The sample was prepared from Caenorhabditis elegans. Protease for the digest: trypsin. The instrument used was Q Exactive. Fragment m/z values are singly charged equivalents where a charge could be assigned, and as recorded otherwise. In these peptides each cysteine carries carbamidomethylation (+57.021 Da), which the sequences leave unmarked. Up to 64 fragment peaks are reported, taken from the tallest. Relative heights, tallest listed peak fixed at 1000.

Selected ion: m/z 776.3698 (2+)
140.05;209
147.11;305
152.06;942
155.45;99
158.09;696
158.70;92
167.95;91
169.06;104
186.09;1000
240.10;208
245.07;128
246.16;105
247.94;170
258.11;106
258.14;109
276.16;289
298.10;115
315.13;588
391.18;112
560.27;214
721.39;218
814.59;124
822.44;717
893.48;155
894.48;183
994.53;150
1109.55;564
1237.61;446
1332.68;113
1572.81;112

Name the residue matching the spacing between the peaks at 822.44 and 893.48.
The gap is 71.04, which matches alanine (A), residue mass 71.04.

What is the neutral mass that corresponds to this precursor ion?
Applying (m/z − 1.00728) × 2 yields 1550.725 Da.

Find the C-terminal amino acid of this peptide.
Lysine, K.

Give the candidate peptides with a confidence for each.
{"NAEQDTATCSTLLK": "99%"}

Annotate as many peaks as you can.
{"y1": 147.11, "y6": 721.39, "y7": 822.44, "y8": 893.48, "y9": 994.53, "y10": 1109.55, "y11": 1237.61, "b2": 186.09, "b3": 315.13, "b2-NH3": 169.06, "b3-NH3": 298.10, "a2": 158.09, "internal EQ-H2O": 240.10, "internal EQ": 258.11}

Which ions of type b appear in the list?
b2 and b3.